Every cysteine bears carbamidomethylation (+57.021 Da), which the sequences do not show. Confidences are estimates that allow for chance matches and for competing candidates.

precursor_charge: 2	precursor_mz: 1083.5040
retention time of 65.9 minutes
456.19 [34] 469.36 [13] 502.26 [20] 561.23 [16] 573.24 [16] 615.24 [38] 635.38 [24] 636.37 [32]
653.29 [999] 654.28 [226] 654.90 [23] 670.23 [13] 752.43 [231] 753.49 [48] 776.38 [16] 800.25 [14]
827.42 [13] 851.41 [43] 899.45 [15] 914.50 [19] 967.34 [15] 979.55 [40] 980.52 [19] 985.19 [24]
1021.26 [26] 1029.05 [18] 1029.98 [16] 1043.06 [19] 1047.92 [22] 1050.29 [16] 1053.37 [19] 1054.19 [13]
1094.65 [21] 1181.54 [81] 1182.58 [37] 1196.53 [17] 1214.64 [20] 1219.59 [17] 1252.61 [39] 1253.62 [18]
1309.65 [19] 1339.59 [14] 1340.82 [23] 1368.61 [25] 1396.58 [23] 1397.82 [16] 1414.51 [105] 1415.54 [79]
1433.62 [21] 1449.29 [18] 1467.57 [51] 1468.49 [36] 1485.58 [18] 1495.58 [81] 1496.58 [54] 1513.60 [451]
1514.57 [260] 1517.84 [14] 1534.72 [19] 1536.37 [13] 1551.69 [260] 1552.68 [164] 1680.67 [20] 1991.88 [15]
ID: (+27.99)-DAISAEPDSASDQVVPSFFR
ID confidence: about even
Could also be: DAIS(+27.99)AEPDSASDQVVPSFFR [less likely]
Same sequence; the site is what is uncertain.
Protein: Trans-sialidase (TCDM_03085, V5DL56) | Residues: 81-100 | Species: Trypanosoma cruzi
What each peak is for the leading candidate:
m/z 653.29: y5
m/z 752.43: y6
m/z 851.41: y7
m/z 979.55: y8
m/z 1094.65: y9
m/z 1181.54: y10
m/z 1252.61: y11
m/z 1551.69: y14
m/z 615.24: b6
m/z 1414.51: b14
m/z 1513.60: b15
m/z 1991.88: b19
m/z 635.38: y5-18
m/z 636.37: y5-17
m/z 967.34: b10-18
m/z 1396.58: b14-18
m/z 1495.58: b15-18
m/z 654.28: y5 iso1
m/z 753.49: y6 iso1
m/z 980.52: y8 iso1
m/z 1182.58: y10 iso1
m/z 1253.62: y11 iso1
m/z 1415.54: b14 iso1
m/z 1514.57: b15 iso1
m/z 1552.68: y14 iso1

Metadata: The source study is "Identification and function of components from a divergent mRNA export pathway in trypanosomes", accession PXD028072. Sampled organism(s): Trypanosoma cruzi Dm28c. The proteins underwent trypsin digestion. The measurements were made on LTQ Orbitrap XL ETD. Low-resolution MS/MS; allow 0.5 m/z on fragment masses.